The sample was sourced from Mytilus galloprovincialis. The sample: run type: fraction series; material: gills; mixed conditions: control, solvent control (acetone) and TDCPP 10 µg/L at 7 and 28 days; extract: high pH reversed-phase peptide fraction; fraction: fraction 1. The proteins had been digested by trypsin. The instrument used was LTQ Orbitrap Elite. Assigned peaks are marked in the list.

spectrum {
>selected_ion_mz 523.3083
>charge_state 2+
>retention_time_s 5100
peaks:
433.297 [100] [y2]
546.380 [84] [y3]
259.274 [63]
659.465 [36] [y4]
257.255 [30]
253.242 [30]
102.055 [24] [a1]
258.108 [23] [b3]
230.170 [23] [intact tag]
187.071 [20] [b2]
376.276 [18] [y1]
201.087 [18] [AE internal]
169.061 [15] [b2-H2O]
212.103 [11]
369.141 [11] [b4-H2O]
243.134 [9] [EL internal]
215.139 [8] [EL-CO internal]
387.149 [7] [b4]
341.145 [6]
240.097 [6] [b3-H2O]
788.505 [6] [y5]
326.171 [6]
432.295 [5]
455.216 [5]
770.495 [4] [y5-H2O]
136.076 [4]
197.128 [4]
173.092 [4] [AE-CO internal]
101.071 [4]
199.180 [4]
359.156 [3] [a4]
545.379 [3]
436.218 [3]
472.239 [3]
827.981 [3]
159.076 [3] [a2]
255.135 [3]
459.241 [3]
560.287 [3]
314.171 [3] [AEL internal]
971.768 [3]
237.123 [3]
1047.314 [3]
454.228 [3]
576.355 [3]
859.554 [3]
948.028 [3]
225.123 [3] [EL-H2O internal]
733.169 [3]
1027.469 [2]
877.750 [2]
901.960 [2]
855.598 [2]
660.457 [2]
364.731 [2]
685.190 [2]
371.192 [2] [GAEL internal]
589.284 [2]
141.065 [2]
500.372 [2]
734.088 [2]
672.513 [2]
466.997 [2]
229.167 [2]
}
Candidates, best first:
1. EGAELLGK[TMT6plex] (firm)
Modified residues: a TMT 6/10/11-plex tag on K8; Formula: C43[13C]4H81N10[15N]O15; Precursor error: +0.2 ppm; Explained intensity: 64%; Bonds covered: 6 of 7; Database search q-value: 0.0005; From protein: Uncharacterized protein (MGAL_10B052495, A0A8B6EM75); Position in protein: 116-123; Organism: Mytilus galloprovincialis